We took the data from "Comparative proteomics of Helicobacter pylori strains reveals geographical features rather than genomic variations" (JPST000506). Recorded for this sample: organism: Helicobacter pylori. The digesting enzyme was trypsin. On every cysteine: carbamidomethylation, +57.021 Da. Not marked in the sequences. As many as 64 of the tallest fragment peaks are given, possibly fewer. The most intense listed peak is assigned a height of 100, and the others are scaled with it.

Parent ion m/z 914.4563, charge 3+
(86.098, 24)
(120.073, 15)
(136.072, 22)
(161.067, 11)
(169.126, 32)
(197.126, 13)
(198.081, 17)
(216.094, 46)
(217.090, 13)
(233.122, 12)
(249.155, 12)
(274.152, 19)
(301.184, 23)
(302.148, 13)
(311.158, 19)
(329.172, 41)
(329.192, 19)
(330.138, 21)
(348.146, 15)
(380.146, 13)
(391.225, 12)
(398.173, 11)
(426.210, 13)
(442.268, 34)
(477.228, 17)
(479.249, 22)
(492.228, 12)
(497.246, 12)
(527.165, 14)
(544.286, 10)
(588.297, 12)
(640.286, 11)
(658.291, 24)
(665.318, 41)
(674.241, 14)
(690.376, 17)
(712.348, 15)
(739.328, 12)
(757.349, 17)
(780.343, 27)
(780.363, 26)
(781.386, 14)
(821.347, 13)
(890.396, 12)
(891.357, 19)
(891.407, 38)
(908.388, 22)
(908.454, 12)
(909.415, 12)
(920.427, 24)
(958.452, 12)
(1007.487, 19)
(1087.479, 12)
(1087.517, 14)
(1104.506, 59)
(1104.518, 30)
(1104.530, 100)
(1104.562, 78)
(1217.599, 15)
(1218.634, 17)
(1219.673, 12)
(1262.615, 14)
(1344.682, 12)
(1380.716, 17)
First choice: NTLIYPYSFYVYLPVKDGENFAK
Confidence: probable, 90%
Modified residues: none; Molecular formula: C133H189N27O36; Share of listed intensity explained: 29%; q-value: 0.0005
Peak identities: [(86.098, "imm(L/I)"), (216.094, "b2"), (301.184, "a3"), (398.173, "int(YSF)"), (442.268, "b4"), (588.297, "b5-NH3"), (665.318, "y6"), (757.349, "int(PYSFYV)"), (780.343, "y7"), (891.407, "y8-NH3"), (908.454, "y8"), (1104.562, "y10"), (1262.615, "b10"), (1380.716, "y12")]